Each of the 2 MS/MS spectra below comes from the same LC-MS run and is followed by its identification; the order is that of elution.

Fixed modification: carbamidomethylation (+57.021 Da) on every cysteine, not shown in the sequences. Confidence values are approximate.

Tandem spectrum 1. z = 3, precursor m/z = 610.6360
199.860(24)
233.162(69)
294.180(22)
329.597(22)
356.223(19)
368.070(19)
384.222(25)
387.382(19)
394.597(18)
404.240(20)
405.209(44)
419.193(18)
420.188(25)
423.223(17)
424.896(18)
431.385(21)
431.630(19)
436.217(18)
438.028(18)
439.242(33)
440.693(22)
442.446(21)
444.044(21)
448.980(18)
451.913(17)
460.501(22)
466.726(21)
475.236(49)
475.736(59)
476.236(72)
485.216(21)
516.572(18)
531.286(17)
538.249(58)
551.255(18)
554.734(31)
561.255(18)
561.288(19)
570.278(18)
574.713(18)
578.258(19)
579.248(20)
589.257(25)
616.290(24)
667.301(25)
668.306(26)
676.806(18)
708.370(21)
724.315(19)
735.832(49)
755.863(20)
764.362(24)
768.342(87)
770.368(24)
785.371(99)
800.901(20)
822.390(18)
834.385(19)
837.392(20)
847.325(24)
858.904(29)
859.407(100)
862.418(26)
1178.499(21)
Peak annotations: a2 233.16; y2 294.18; int VGNL 384.22; y3-H2O 405.21; y3 423.22; b5 531.29; y4 538.25; y13++ 735.83; y6 768.34; y14++ 785.37; y15++ 858.90
Best hit: LFVGNLPADITEDEFK with a sodium ion in place of a proton (+21.982 Da); the site is not settled (high)
From protein: Splicing factor, proline- and glutamine-rich (SFPQ, P23246)

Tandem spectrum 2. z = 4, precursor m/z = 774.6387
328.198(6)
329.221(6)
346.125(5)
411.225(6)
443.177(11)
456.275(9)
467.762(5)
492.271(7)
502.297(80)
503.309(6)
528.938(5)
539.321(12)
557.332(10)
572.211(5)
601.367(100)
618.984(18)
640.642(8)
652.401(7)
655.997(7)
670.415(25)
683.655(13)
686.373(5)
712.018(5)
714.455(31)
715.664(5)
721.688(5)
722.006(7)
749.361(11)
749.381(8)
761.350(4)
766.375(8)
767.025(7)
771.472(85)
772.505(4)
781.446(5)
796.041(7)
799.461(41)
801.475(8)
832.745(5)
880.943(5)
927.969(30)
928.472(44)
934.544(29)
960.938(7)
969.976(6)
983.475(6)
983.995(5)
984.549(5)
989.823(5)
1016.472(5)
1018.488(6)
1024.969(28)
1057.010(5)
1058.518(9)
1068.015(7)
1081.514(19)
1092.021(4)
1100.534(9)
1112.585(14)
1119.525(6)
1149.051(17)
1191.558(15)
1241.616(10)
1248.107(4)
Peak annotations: a3 329.22; int SEE 346.13; int EPSE 443.18; b4 456.28; b9++ 492.27; y5 502.30; b5-H2O 539.32; b5 557.33; y6 601.37; b6-H2O 652.40; b6 670.42; y7 714.46; y14++ 749.36; y8 771.47; b7-H2O 781.45; b7 799.46; y17++ 927.97; y17++ iso1 928.47; y9 934.54; y18-H2O++ 983.48; y18-NH3++ 984.00; b18-NH3++ 1016.47; b18++ 1024.97; y19++ 1057.01; b19++ 1081.51; y20-NH3++ 1092.02; y20++ 1100.53; b10 1112.59; y21++ 1149.05; b21++ 1191.56; b11 1241.62; b22++ 1248.11
Best hit: KLDVTIEPSEEPLFPADELYGIVGANLK + a calcium ion in place of two protons (+37.947 Da) (site open) (high)
From protein: Methylcrotonoyl-CoA carboxylase beta chain, mitochondrial (MCCC2, Q9HCC0)

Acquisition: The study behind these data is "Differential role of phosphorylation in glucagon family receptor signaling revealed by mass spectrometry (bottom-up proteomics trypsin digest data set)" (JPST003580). Sample origin: Homo sapiens. Peptides were produced with trypsin as the protease.